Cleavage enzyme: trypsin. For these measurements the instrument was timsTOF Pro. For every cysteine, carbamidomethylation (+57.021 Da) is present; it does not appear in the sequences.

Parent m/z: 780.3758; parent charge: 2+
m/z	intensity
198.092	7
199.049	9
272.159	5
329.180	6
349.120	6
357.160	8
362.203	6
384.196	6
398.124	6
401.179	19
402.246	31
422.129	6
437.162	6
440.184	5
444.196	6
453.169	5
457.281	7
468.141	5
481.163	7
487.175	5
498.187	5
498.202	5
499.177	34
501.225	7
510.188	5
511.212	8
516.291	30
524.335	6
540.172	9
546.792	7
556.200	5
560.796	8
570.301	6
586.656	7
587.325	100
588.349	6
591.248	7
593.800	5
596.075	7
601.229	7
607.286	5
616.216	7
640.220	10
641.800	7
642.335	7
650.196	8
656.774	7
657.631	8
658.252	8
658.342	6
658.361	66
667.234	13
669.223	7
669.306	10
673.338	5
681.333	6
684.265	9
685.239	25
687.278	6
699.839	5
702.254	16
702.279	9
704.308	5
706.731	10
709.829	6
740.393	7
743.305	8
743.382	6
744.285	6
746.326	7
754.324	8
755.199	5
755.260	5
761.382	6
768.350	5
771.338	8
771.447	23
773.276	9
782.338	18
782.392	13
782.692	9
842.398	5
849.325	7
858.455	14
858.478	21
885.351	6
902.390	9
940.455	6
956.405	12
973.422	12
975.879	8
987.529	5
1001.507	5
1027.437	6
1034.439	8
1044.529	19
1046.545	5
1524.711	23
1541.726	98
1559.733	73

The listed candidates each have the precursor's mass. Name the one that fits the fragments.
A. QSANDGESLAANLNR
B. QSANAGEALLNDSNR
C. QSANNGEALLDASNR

Answer: A (QSANDGESLAANLNR). Counting the matched b and y ions gives 12 for A, 2 for B and 1 for C.

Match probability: 0.99
Fragment assignments: y3 +LNR at 402.25, y4 +N at 516.29, y5 +A at 587.33, y6 +A at 658.36, y7 +L at 771.45, y8 +S at 858.48, y9 +E at 987.53, y10 +G at 1044.53, b4 at 401.18, b7 +DGE at 702.28, b9 +SL at 902.39, b10 +A at 973.42, y5-NH3 at 570.30, b5-H2O at 498.19, b5-NH3 at 499.18, b6-NH3 at 556.20, b7-H2O at 684.27, b7-NH3 at 685.24, b9-NH3 at 885.35, b10-NH3 at 956.41, b11-NH3 at 1027.44, precursor at 1559.73, int SLA at 272.16